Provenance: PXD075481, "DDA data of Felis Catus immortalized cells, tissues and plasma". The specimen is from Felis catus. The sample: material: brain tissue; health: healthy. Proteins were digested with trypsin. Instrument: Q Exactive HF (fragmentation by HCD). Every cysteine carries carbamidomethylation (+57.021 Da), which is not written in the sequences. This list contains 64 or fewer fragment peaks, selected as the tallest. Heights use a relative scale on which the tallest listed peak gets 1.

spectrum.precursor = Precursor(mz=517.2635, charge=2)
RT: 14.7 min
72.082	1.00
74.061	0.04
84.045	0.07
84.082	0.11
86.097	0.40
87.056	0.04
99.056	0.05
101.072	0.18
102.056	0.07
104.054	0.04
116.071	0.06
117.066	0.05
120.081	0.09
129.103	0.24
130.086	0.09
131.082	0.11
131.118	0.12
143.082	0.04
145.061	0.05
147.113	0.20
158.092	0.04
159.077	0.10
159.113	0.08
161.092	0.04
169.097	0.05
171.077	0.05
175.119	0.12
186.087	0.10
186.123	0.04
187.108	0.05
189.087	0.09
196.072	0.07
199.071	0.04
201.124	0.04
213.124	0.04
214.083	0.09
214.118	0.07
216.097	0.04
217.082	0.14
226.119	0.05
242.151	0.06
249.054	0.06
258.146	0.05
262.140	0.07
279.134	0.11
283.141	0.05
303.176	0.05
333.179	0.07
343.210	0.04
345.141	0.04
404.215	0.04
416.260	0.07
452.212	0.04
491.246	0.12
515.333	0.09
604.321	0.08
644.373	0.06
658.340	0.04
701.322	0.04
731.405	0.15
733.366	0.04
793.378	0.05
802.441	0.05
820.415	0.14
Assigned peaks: 147.11 y1+ +K; 262.14 y2+ +D; 333.18 y3+ +A; 404.22 y4+ +A; 491.25 y5+ +S; 604.32 y6+ +I; 733.37 y7+ +E; 820.42 y8+ +S; 214.12 b3+ +GGV; 129.10 y1-H2O+; 130.09 y1-NH3+; 283.14 b4-H2O+; 87.06 a2+; 186.12 a3+; 131.08 internal SA-CO; 143.08 internal AA; 159.08 internal SA; 159.11 internal VS-CO; 169.10 internal VS-H2O; 187.11 internal VS; 189.09 internal SE-CO; 199.07 internal SE-H2O; 201.12 internal IS; 217.08 internal SE; 345.14 internal SAAD; 72.08 V immonium; 84.05 E-H2O immonium; 84.08 K-NH3 immonium; 86.10 L/I immonium; 102.06 E immonium
Ranking:
#1 GGVSEISAADK | 99%
Elemental formula: C42H72N12O18
Monoisotopic mass: 1032.5088 Da
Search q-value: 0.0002
Protein: X-prolyl aminopeptidase 1 (XPNPEP1, A0ABI7W044)
Position in protein: 403-413
Measured neutral mass: 1032.512 Da
Order taken from the database: G1-V3